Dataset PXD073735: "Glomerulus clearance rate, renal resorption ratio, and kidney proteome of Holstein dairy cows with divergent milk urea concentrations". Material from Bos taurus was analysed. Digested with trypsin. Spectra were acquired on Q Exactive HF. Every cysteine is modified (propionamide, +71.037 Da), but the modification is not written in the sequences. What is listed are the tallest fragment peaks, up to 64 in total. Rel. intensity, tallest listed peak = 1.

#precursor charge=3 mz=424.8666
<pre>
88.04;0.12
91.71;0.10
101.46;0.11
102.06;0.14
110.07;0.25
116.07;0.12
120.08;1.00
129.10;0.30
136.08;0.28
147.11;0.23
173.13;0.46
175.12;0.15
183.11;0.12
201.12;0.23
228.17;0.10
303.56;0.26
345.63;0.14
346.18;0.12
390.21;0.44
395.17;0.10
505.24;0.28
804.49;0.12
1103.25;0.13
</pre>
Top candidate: SLAEGYFDSAGR
Confidence in the match: very likely, 90%
PTMs: none
Calculated monoisotopic mass: 1271.5782 Da
Cleavages seen: 4 of 11
From protein: Glutathione S-transferase LANCL1 (LANCL1, F1MVX2)
Position in protein: 16-27
Protein's organism: Bos taurus
Observed mass: 1271.578 Da
Order not fixed by the main ion series: S1-L2, A3-F7, S9-G11
Annotation: 88.04 [immonium D], 102.06 [immonium E], 120.08 [immonium F], 136.08 [immonium Y], 173.13 [a2], 175.12 [y1], 183.11 [b2-H2O], 201.12 [b2], 390.21 [y4], 505.24 [y5]